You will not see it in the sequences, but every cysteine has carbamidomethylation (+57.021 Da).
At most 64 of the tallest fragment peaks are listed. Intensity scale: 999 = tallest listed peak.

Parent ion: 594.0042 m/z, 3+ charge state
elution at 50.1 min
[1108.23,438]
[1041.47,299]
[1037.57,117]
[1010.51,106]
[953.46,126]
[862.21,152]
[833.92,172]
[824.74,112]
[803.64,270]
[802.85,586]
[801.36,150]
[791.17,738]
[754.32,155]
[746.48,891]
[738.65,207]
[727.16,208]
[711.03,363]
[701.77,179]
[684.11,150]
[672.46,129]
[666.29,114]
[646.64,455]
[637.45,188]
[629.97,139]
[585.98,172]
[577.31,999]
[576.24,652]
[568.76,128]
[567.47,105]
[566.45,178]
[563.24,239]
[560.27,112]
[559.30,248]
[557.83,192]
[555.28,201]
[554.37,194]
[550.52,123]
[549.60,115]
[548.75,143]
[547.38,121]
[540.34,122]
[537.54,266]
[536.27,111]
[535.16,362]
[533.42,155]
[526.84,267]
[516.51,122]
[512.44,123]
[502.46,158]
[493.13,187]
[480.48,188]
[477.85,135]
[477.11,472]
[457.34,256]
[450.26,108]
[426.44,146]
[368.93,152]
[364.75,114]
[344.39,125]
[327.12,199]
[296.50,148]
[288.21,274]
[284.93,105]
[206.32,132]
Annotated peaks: 288.21 [y2 +LR]; 559.30 [y5 +AEA]; 672.46 [y6 +L]; 953.46 [y9 +PLA]; 477.11 [y9^2]; 526.84 [y10^2 +V]; 727.16 [y14^2]; 791.17 [y15^2 +E]; 1037.57 [b10]; 646.64 [b13^2 +ALA]; 711.03 [b14^2 +E]; 560.27 [y5 iso1]
Putative peptide: VVEAEAEVPLALAEALR (confidence 0.99)
Mods: none
Calculated mass: 1778.9778 Da
Mass error: +7.3 ppm
Explained intensity: 24%
Protein match: Flotillin-like protein FloA (floA, A0A2T5IAC3)
Position in protein: 276-292
Observed mass: 1778.991 Da
Residues the ladder does not order: A4-E7, P9-L10, L16-R17

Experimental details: Organism(s): Trichococcus patagoniensis. Conditions of this sample: strain: DSM 18806T; material: cells; treatment: growth at 30 °C; extract: French press lysate, in-gel tryptic digest; fraction: gel slice c. The proteins underwent trypsin digestion. Spectra were recorded on LTQ Orbitrap using CID fragmentation. Low-resolution MS/MS; allow 0.5 m/z on fragment masses.